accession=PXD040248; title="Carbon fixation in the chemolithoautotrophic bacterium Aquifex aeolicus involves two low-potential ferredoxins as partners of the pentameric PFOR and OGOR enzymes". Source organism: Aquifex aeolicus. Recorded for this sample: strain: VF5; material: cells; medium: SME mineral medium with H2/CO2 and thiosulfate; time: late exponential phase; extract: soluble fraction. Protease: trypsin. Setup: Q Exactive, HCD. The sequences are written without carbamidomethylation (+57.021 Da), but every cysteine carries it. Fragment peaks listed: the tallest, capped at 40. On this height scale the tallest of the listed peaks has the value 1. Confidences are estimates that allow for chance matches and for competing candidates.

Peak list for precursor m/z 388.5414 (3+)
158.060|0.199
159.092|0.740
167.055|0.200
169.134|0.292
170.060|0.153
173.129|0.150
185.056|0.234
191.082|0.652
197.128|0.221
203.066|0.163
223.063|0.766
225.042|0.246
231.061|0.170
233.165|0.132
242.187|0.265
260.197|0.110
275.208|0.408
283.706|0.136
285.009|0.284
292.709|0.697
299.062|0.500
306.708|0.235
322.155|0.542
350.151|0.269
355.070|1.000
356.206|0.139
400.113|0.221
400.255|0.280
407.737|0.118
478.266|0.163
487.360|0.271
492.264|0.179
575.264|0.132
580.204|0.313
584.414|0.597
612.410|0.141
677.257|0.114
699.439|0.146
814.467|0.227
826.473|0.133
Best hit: YWDDPVIKK (prob. 99%)
PTMs: none | Elemental formula: C56H82N12O15 | Monoisotopic mass: 1162.6023 Da | Error: +0.1 ppm | Cleavages seen: 5 of 8 | Protein's organism: Aquifex aeolicus | Observed mass: 1162.602 Da
Peak identities: [(275.21, "y2"), (487.36, "y4"), (584.41, "y5"), (292.71, "y5++"), (699.44, "y6"), (814.47, "y7"), (407.74, "y7++"), (350.15, "b2"), (580.20, "b4"), (677.26, "b5"), (492.26, "y8-NH3++"), (322.16, "a2"), (159.09, "W immonium")]